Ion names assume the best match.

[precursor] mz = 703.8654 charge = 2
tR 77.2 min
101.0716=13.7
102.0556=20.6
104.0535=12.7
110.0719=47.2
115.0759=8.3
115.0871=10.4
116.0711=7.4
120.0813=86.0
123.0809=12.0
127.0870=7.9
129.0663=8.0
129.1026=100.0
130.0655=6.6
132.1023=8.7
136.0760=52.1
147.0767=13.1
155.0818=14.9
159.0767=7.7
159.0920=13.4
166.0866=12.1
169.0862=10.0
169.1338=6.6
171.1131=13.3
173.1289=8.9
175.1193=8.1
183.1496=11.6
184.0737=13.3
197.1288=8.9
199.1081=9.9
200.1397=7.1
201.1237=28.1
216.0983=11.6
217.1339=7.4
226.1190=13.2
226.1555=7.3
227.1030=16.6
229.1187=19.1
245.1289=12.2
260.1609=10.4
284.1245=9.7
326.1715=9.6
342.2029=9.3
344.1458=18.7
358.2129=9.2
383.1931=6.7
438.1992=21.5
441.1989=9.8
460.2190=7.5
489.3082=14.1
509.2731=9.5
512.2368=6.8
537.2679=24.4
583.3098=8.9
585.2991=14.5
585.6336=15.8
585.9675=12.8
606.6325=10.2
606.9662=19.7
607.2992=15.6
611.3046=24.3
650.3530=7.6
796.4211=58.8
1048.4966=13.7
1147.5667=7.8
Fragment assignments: 147.0767 = y2 +GA, 260.1609 = y3 +L, 796.4211 = y8, 229.1187 = b2 +DL, 383.1931 = b4 +GP, 512.2368 = b5 +E, 611.3046 = b6 +V, 1048.4966 = b10, 1147.5667 = b11 +V, 129.0663 = y2-H2O, 201.1237 = a2, 583.3098 = a6, 102.0556 = immonium E
Leading candidate: DLGPEVPPENVLGA (99%)
Mods: none
Elemental formula: C62H99N15O22
Theoretical neutral mass: 1405.7089 Da
Error: +5.2 ppm
Share of listed intensity explained: 21%
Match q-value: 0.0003
Source protein: ProSAAS (Pcsk1n, Q9QXV0)
Species: Mus musculus
Observed mass: 1405.716 Da

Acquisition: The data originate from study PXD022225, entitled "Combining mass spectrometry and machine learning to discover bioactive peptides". The sample comes from Mus musculus. Protease digestion: not performed. Fragmentation = HCD.